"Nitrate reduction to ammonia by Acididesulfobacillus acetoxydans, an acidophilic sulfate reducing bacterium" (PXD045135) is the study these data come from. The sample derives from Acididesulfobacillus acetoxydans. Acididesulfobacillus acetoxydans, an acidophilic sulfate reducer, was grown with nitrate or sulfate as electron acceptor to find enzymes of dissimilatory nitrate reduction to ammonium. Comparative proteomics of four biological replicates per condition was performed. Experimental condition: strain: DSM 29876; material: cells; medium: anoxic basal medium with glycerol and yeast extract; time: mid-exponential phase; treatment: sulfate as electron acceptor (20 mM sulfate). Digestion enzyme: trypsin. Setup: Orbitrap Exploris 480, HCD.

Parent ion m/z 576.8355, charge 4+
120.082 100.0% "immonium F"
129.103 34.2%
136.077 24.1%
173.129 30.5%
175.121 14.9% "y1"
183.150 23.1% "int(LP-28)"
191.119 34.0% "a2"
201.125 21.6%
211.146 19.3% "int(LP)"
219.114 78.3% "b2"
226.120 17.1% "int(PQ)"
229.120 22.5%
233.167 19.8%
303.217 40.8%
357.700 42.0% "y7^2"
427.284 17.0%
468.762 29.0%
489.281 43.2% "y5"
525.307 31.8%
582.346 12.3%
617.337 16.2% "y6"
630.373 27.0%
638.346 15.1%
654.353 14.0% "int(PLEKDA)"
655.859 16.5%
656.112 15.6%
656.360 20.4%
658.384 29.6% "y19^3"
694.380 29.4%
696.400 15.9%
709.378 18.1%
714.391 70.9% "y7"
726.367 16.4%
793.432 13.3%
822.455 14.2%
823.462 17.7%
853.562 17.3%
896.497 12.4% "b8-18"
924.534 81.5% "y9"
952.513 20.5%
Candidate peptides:
1. FALPLEKDAPGKIPLPQGVSAR, 90%
Mods: none
Formula: C106H174N28O29
Calculated monoisotopic mass: 2303.3002 Da
Share of listed intensity explained: 52%
Bonds covered: 7 of 21
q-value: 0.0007
Protein match: histidine kinase (DEACI_0998, A0A8S0Y274)
Protein positions: 881-902
Taxon: Acididesulfobacillus acetoxydans
Neutral mass: 2303.313 Da
Order taken from the database: F1-A2, P4-I13, P14-L15, G18-A21